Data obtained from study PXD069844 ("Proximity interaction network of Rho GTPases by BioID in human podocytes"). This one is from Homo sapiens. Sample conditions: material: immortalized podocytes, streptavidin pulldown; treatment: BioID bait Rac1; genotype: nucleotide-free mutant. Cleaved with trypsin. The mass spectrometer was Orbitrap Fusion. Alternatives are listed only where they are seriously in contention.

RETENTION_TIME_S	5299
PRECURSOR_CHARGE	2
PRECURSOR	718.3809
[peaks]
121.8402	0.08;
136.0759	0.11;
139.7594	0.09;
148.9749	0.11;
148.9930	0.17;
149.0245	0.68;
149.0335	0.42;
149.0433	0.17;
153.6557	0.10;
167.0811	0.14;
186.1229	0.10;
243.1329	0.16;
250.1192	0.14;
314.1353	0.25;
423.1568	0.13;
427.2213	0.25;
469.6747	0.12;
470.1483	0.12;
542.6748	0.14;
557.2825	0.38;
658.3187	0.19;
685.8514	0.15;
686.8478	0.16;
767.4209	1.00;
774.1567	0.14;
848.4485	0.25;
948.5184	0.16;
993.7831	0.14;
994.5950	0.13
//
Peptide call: IEPSELPLPGGGNR (prob. 90%)
Modifications: none; Formula: C62H102N18O21; Theoretical neutral mass: 1434.7467 Da; Explained intensity: 33%; Backbone bonds with an ion: 4 of 13; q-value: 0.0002; From protein: Rho guanine nucleotide exchange factor 16 (ARHGEF16, Q5VV41); Protein positions: 562-575; Protein's organism: Homo sapiens; Precursor neutral mass: 1434.747 Da; Order taken from the database: I1-E2, P3-S4, E5-L6, P7-L8, P9-R14
Fragment annotation: {"y6": 557.2825, "y8": 767.4209, "b2": 243.1329, "b4": 427.2213, "internal-EPS": 314.1353}